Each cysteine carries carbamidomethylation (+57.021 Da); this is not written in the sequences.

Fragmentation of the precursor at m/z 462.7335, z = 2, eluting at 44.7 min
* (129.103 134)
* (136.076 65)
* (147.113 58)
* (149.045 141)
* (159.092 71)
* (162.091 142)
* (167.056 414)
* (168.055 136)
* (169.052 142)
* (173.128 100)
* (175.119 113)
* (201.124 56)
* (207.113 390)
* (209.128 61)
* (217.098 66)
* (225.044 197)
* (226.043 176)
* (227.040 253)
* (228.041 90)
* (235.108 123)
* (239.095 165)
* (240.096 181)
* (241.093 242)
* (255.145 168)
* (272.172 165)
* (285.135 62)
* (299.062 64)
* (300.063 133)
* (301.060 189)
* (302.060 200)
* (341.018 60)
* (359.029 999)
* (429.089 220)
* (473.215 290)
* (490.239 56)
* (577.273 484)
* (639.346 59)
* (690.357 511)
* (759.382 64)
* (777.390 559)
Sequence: FSLSW[+31.9898]PR 0.90
Modified residues: dioxidation on W5 | Molecular formula: C43H61N11O12 | Calculated mass: 923.4501 Da | Precursor error: +2.5 ppm | Intensity explained: 39% | Bond coverage: 6 of 6 | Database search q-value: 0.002 | Precursor neutral mass: 923.452 Da | Residues whose order the peaks leave open: none
Identified fragments:
175.119  y1
272.172  y2
490.239  y3
577.273  y4
690.357  y5
777.390  y6
235.108  b2
255.145  y2-NH3
473.215  y3-NH3
759.382  y6-H2O
217.098  b2-H2O
207.113  a2
159.092  W immonium

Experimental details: Origin (species): Homo sapiens. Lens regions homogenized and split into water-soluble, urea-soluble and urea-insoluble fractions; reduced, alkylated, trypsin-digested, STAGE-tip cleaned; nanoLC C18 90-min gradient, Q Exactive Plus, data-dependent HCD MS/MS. Sample details: material: lens fiber cells; extract: urea-insoluble fraction; lens region: cortex. The protein sample was treated with trypsin for digestion. These are HCD spectra.